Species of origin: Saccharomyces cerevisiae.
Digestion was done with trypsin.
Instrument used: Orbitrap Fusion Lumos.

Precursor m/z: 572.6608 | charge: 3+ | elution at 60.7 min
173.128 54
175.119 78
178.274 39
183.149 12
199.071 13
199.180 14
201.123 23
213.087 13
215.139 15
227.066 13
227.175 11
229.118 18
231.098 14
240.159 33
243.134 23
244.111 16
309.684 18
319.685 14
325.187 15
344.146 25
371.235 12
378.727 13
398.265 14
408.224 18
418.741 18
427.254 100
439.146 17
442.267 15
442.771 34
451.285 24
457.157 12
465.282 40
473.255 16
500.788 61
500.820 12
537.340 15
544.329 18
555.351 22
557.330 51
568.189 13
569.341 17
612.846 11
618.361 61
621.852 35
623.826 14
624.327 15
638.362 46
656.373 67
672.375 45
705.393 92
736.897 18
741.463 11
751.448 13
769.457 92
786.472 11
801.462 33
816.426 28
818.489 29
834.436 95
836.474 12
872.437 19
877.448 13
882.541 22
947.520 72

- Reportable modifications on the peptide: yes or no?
  No modifications to list.

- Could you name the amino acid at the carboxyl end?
  K, lysine.

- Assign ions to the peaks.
  y5 2+: 309.684
b6-H2O 2+: 319.685
internal-PLN: 325.187
y3: 408.224
internal-LQSI: 442.267
b5: 569.341
y5: 618.361
b6: 656.373
y6: 705.393
a7: 741.463
b7-H2O: 751.448
b7: 769.457
y7-H2O: 816.426
y7: 834.436
b8: 882.541
y8: 947.520

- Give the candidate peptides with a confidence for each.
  {"KAQLQSIIESPLNFK": "98%"}